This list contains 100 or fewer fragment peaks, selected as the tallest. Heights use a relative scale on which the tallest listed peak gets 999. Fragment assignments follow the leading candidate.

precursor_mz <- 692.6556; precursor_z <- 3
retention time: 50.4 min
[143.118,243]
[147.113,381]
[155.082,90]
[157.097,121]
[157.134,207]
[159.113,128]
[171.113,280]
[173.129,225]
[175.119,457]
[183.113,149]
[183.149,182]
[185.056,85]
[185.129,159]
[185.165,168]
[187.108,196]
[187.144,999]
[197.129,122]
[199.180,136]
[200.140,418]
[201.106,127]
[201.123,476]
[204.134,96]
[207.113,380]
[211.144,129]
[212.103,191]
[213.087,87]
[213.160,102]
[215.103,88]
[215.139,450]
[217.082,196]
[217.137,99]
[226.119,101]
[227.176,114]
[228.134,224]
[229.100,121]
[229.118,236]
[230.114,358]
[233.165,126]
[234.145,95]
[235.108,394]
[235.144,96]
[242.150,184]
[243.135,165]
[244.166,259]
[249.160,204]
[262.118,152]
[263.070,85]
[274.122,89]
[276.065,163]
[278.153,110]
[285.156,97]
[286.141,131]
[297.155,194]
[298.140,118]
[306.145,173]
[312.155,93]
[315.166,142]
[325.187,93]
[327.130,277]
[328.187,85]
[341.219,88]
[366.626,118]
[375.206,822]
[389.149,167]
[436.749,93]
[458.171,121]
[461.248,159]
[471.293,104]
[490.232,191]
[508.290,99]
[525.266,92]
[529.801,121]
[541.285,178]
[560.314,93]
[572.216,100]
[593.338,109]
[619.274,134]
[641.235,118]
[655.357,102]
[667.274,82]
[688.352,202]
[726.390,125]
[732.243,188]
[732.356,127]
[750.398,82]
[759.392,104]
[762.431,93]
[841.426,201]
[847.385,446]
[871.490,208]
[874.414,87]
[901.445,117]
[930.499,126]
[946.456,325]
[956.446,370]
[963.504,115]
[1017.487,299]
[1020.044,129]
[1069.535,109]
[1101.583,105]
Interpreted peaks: 147.113 [y1 +K] | 278.153 [y2 +M] | 375.206 [y3 +P] | 490.232 [y4 +D] | 619.274 [y5 +E] | 732.356 [y6 +L] | 847.385 [y7 +D] | 946.456 [y8 +V] | 1017.487 [y9 +A] | 215.139 [b2 +TL] | 197.129 [b2-H2O] | 187.144 [a2] | 286.141 [AVD internal] | 325.187 [LPN internal] | 327.130 [PND internal] | 328.187 [VDL internal] | 458.171 [PNDM internal] | 572.216 [PNDMN internal] | 732.243 [PNDMNC(+57.02) internal]
Top candidate: TLPNDMNC(+57.02)LAVDLEDPMK
Match probability: 99%
Next best: n/a
Modified residues: carbamidomethylation on C8 | Formula: C86H142N22O31S3 | Monoisotopic mass: 2074.9373 Da | Intensity explained: 29% | Measured neutral mass: 2074.945 Da

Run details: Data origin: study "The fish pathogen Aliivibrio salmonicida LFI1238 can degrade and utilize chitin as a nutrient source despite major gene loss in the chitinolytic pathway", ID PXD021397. Sample from Aliivibrio salmonicida LFI1238. Proteolysis was carried out with trypsin. Spectra from Q Exactive, fragmentation method HCD.